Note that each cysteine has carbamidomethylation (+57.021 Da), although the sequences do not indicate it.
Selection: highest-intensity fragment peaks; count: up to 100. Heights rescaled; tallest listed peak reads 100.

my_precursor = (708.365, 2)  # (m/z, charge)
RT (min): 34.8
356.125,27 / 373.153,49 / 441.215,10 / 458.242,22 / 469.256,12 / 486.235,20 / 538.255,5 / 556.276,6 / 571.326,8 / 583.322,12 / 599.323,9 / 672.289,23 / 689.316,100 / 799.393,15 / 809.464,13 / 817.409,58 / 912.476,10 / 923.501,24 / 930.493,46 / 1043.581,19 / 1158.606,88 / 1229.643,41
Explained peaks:
y7 689.316
y8 +K 817.409
y9 +I 930.493
y10 +I 1043.581
y11 +D 1158.606
y12 +A 1229.643
b3 +WAD 373.153
b4 +I 486.235
b5 +I 599.323
y7-NH3 672.289
y8-H2O 799.393
y9-H2O 912.476
a4 458.242
a5 571.326
int(PGSVNT) 556.276
Possible identities:
* WADIIKPGSVNTD (confidence 0.99)
Formula: C63H98N16O21; Intensity explained: 83%; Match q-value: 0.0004; Peptide ends: one end was not made by the enzyme; Order not fixed by the main ion series: P7-D13

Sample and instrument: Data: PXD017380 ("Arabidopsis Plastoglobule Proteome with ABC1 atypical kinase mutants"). The sample originates from Arabidopsis thaliana. Conditions of this sample: strain: Col-0; time: 2.5 weeks growth; medium: soil, 16 hour photoperiod. The peptides result from digestion with trypsin. MS/MS acquired on Q Exactive.